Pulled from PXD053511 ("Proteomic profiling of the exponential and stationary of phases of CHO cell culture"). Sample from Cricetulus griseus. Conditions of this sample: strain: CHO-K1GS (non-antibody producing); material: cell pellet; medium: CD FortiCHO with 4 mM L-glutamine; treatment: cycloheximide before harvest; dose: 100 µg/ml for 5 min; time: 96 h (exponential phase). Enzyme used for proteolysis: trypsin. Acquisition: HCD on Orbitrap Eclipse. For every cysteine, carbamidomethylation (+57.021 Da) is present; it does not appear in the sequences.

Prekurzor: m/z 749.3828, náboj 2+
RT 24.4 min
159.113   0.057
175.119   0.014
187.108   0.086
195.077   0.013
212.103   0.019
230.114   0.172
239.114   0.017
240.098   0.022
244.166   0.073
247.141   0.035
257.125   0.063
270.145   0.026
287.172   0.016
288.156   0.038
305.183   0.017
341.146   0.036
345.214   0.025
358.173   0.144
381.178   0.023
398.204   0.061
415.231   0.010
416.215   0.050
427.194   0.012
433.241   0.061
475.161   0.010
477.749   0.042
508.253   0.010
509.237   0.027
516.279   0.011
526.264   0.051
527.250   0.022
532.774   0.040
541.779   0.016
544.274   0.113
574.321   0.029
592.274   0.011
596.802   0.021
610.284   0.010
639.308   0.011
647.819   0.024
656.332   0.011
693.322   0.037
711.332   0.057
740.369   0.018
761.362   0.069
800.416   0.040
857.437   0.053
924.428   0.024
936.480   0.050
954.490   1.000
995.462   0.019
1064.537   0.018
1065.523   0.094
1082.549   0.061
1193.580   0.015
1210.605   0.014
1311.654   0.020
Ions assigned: 244.17 is y2, 345.21 is y3, 574.32 is y6, 800.42 is y8, 857.44 is y9, 954.49 is y10, 477.75 is y10++, 1082.55 is y11, 541.78 is y11++, 1210.61 is y12, 1311.65 is y13, 656.33 is y13++, 187.11 is b2, 288.16 is b3, 416.22 is b4, 544.27 is b5, 936.48 is y10-H2O, 1064.54 is y11-H2O, 1065.52 is y11-NH3, 532.77 is y11-H2O++, 1193.58 is y12-NH3, 596.80 is y12-H2O++, 647.82 is y13-NH3++, 270.15 is b3-H2O, 398.20 is b4-H2O, 526.26 is b5-H2O, 527.25 is b5-NH3, 159.11 is a2, 516.28 is a5, 212.10 is internal-TQ-H2O, 230.11 is internal-TQ, 257.13 is internal-QQ, 341.15 is internal-GPEG, 358.17 is internal-TQQ, 381.18 is internal-PGPE
Likeliest peptide: SVTQQPGPEGTATPK [0.99]
Calculated mass: 1496.7471 Da; Cleavages seen: 9 of 14; Precursor neutral mass: 1496.751 Da